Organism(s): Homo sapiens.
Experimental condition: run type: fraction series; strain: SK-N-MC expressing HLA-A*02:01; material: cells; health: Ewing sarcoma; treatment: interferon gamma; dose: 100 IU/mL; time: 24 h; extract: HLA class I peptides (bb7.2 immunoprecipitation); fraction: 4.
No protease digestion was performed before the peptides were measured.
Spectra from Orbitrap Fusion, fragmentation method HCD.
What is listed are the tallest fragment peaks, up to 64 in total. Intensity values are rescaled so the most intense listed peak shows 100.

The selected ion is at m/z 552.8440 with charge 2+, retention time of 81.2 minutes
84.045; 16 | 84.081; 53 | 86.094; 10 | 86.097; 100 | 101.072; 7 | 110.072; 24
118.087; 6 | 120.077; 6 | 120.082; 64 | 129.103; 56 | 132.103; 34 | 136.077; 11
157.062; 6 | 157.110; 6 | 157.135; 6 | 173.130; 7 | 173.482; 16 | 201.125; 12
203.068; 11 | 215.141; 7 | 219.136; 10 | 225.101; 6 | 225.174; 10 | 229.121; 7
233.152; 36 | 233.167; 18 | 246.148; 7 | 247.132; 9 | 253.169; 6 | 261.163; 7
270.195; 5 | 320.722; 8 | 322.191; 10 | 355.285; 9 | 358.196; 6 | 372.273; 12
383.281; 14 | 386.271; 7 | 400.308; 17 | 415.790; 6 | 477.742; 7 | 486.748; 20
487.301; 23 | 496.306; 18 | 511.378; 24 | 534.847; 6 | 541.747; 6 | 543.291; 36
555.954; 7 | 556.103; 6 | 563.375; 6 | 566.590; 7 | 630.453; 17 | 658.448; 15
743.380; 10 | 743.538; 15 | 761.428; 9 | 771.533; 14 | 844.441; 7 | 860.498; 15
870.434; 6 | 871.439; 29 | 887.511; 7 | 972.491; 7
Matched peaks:
K-NH3 immonium 84.081
L/I immonium 86.097
F immonium 120.082
y1 132.103
y2-H2O 229.121
y2 247.132
b2-NH3 253.169
b2 270.195
b5-H2O(2+) 320.722
a3 355.285
b3 383.281
b6(2+) 386.271
b8(2+) 487.301
b4 511.378
a5 630.453
b5 658.448
a6 743.538
b6 771.533
Putative peptide: RLIKFLSDL
Est. probability: 0.99
Theoretical neutral mass: 1103.6703 Da | Mass error: +2.9 ppm | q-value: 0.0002 | Source protein: E3 ubiquitin-protein ligase RNF213 (RNF213, Q63HN8) | Position in protein: 2428-2436 | Taxon: Homo sapiens | Residues the ladder does not order: R1-L2